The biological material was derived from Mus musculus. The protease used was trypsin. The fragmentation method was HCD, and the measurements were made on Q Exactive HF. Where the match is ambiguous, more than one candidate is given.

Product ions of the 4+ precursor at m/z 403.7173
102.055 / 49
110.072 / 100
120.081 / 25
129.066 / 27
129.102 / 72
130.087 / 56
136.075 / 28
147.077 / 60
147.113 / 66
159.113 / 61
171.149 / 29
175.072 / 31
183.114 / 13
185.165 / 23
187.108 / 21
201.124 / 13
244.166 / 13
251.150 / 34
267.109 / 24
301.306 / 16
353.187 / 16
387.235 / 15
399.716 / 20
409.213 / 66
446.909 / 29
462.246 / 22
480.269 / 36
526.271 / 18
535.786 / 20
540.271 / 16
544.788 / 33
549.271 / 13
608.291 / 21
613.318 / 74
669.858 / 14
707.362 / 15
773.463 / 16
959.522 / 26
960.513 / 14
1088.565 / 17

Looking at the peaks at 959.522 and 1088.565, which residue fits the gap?
The peaks are 129.043 apart, matching glutamate (E) with residue mass 129.043.

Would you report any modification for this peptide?
None to report.

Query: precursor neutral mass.
1610.840 Da, obtained as 4 × (m/z − 1.00728).

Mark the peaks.
y1 (147.113) | y7 (773.463) | y7(2+) (387.235) | y9 (959.522) | y9(2+) (480.269) | y10 (1088.565) | y10(2+) (544.788) | y11(2+) (613.318) | y11(3+) (409.213) | y12(2+) (669.858) | y12(3+) (446.909) | b2 (175.072) | y1-H2O (129.102) | y1-NH3 (130.087) | y10-H2O(2+) (535.786) | a2 (147.077) | int(SV-CO) (159.113) | int(SV) (187.108) | int(LH) (251.150) | int(HE) (267.109) | immonium E (102.055) | immonium H (110.072)

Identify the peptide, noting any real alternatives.
SSVLHEGEGNIRSVK, 0.99

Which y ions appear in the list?
y1, y7, y9, y10, y11 and y12.

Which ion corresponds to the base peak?
The ion immonium H gives the peak at m/z 110.072; it corresponds to the immonium ion of histidine.